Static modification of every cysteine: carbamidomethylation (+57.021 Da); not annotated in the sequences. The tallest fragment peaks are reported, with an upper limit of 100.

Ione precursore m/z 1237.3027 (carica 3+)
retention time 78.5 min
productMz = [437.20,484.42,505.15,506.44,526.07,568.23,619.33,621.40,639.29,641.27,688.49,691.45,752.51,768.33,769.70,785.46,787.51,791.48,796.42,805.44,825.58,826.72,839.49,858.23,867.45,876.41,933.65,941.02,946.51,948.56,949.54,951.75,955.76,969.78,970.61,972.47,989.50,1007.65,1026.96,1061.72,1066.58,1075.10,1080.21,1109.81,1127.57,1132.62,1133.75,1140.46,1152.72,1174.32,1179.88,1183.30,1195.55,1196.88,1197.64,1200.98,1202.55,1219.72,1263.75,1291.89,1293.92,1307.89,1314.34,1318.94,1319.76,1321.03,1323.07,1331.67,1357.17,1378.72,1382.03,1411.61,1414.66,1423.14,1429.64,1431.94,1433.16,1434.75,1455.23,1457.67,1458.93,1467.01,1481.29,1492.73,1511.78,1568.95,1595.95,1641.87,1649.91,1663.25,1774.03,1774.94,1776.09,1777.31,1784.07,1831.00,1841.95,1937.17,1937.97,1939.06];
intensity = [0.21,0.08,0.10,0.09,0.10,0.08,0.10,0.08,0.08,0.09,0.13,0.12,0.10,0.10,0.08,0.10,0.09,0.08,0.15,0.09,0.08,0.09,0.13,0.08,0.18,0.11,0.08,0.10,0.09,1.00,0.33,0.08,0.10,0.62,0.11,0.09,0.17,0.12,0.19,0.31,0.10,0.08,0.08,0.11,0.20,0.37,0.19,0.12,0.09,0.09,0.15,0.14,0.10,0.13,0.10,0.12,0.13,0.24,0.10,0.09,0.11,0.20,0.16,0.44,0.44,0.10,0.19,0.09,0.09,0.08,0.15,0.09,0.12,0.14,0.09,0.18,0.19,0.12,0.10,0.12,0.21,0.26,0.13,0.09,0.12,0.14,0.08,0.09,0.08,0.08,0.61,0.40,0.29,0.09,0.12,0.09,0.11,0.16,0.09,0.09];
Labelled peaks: y3 +YVR 437.20, y5 +SD 639.29, y6 +L 752.51, y8 +PV 948.56, y9 +L 1061.72, y10 +A 1132.62, y11 +W 1318.94, y12 +L 1431.94, y13 +H 1568.95, y17 1937.17, y18++ +D 1026.96, y21++ +GFF 1202.55, y23++ +IQ 1323.07, y26+++ +AAQ 972.47, b7 796.42, b8 +A 867.45, b10 +AQ 1066.58, b11 +I 1179.88, b12 +Q 1307.89, b14 +GF 1511.78, b16 +FD 1774.03, b17 +G 1831.00, b21++ 1140.46, b22++ +L 1196.88, b25++ +WAL 1382.03, y5-H2O 621.40, b15-NH3 1641.87, b18-H2O++ 955.76, y8 13C 949.54, y10 13C 1133.75, y11 13C 1319.76, b16 13C 1774.94, y17 13C 1937.97
Candidates, best first:
* IMSVDLHAAQIQGFFDGPVDHLWALPVLSDYVR | almost certain, 99%
Modified residues: none
Mass error: +2.7 ppm
Species: Cutibacterium granulosum
Order taken from the database: I1-H7, A9-Q10, G13-F14, P18-D20, P26-V27, S29-D30, Y31-R33

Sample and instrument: Organism of origin: Cutibacterium granulosum DSM 20700. The protease here was trypsin. Fragmentation: CID; instrument: Orbitrap Fusion Lumos. The fragment scans are low resolution (about ±0.5 m/z).